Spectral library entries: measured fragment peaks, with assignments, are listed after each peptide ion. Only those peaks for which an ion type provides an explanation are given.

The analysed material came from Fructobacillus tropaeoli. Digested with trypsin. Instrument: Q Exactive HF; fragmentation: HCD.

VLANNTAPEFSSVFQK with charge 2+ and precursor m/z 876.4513
70.07 11 imm P
72.08 86 imm V
84.05 7 imm E-H2O
84.08 10 imm K-NH3
86.10 100 imm L/I
87.06 8 imm N
101.07 13 imm Q
120.08 17 imm F
129.10 10 y1-H2O
130.09 12 y1-NH3
147.11 21 y1
169.10 6 internal-AP
173.09 10 internal-TA
185.13 8 internal-LA
185.16 99 a2
186.09 20 internal-AN
198.09 8 internal-NT-H2O
213.16 95 b2
216.10 12 internal-NT
227.10 8 internal-PE
229.09 23 internal-NN
257.16 8 y2-H2O
258.15 15 y2-NH3
275.17 9 y2
276.13 18 internal-FQ
284.20 24 b3
300.13 8 internal-ANN
374.17 10 internal-PEF
398.24 11 b4
401.18 12 internal-ANNT
422.24 50 y3
495.26 8 b5-NH3
595.32 8 b6-H2O
608.33 8 y5
695.37 13 y6
Estimated confidence: high

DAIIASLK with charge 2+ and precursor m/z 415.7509
84.08 3 imm K-NH3
86.10 100 imm L/I
88.04 3 a1
129.10 4 y1-H2O
130.09 2 y1-NH3
147.11 9 y1
157.13 3 internal-AI-CO
159.08 25 a2
185.13 3 internal-AI
187.07 12 b2
199.18 6 internal-II-CO
201.12 3 y4-NH3 2+
227.18 3 internal-II
242.19 1 y2-H2O
260.20 4 y2
272.16 6 a3
300.15 3 b3
347.23 7 y3
385.25 1 internal-IIAS
400.26 2 y4-H2O
418.27 16 y4
513.34 1 y5-H2O
531.35 17 y5
644.44 6 y6
Estimated confidence: fairly high